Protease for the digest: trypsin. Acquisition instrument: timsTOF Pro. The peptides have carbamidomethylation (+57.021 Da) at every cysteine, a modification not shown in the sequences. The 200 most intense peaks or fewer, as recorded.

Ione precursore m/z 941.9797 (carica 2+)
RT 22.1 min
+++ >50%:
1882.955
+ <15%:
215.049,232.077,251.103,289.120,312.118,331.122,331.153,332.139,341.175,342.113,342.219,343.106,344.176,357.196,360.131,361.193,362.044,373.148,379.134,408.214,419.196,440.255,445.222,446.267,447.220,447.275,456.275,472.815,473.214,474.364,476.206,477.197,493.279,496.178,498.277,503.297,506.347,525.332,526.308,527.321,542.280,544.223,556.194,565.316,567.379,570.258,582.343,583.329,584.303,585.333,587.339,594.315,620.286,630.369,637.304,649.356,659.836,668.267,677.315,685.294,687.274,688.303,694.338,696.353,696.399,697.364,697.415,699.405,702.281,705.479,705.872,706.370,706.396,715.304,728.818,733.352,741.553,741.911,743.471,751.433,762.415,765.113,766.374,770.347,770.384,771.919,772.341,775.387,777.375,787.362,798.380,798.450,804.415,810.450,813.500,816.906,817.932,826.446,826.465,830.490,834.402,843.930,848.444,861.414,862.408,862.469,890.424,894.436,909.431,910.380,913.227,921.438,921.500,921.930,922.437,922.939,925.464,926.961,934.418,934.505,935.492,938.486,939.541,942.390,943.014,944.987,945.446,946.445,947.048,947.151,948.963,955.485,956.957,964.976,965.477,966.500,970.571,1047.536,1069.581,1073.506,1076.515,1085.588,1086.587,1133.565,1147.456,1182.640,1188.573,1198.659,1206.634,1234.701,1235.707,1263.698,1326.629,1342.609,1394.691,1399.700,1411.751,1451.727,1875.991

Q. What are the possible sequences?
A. CAQLPDIFQNIHLASR
Chance of being right: 99%
Alternative assignments: none

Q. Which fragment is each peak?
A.
- y4, 446.267
- y5, 583.329
- y7, 810.450
- y9, 1085.588
- y10, 1198.659
- y12^2, 705.872
- y13^2, 762.415
- y14^2, 826.446
- b2, 232.077
- b3, 360.131
- b4, 473.214
- b6, 685.294
- b7, 798.380
- b8, 945.446
- b9, 1073.506
- y5-H2O, 565.316
- y12-NH3^2, 697.364
- y14-NH3^2, 817.932
- b3-NH3, 343.106
- b6-NH3, 668.267
- a3, 332.139
- a4, 445.222
- a7, 770.384
- precursor, 1882.955
- y12^2+i, 706.370
- y9+i, 1086.587

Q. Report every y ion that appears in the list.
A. y4, y5, y7, y9, y10, y12, y13 and y14.